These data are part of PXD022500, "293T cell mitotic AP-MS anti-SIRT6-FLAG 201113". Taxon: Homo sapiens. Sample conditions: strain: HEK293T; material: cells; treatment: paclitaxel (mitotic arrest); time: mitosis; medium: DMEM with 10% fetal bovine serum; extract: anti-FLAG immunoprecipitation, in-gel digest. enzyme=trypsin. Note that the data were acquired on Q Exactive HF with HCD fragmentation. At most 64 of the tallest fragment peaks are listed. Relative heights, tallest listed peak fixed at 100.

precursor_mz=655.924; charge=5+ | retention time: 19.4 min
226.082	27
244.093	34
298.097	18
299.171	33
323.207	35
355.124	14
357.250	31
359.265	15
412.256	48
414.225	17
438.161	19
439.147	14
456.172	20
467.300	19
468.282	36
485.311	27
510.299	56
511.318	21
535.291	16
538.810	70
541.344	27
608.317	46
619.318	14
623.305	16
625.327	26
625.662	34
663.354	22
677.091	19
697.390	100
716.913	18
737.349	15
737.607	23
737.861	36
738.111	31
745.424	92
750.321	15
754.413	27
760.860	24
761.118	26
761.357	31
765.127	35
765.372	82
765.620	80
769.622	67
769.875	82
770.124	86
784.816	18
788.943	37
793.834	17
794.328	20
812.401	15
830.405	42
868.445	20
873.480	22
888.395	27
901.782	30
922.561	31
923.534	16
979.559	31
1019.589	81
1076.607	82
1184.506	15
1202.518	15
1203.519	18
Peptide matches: {"SLENETLNKEEDC[Carbamidomethyl]HSPTSKPPK[Carbamidomethyl]PDQPLK": "unlikely"}
Measured neutral mass: 3274.584 Da
What each peak is:
- 357.25: y3
- 485.31: y4
- 697.39: y6
- 979.56: y8
- 1076.61: y9
- 538.81: y9 2+
- 745.42: y13 2+
- 788.94: y14 2+
- 625.33: y16 3+
- 830.41: y21 3+
- 901.78: y23 3+
- 467.30: y4-H2O
- 468.28: y4-NH3
- 323.21: internal KPP
- 625.66: y16 3+ M+1